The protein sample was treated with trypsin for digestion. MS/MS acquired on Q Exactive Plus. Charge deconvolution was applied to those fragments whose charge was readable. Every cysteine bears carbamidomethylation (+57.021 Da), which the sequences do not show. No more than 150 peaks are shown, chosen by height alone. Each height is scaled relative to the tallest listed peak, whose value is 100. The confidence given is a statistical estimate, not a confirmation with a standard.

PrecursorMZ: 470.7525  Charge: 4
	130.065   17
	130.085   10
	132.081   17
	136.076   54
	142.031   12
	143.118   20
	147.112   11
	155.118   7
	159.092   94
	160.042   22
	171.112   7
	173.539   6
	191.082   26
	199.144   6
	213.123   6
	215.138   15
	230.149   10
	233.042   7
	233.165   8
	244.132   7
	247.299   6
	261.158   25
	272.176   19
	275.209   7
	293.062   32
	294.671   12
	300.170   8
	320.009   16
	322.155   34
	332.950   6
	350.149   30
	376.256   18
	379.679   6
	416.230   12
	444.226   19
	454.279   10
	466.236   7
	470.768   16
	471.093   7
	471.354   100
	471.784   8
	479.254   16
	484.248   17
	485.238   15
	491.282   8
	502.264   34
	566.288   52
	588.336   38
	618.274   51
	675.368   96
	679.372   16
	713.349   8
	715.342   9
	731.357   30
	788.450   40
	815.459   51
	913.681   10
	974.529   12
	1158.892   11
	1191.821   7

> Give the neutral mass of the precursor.
The expression (m/z − 1.00728) × 4 evaluates to 1878.981 Da.

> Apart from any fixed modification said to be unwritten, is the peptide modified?
Modifications to report: none.

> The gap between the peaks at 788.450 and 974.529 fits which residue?
The interval measures 186.079 and matches tryptophan (W), residue mass 186.079.

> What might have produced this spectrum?
KTGNTFSGLWISPDTKK (firm)

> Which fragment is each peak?
147.112 [y1], 275.209 [y2], 376.256 [y3], 491.282 [y4], 588.336 [y5], 294.671 [y5²⁺], 675.368 [y6], 788.450 [y7], 974.529 [y8], 230.149 [b2], 502.264 [b5], 130.085 [y1-NH3], 479.254 [y8-NH3²⁺], 213.123 [b2-NH3], 484.248 [b5-H2O], 485.238 [b5-NH3], 444.226 [internal SGLW], 159.092 [immonium W]

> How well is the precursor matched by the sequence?
From the calculated m/z, 470.7533, an error of -1.6 ppm follows.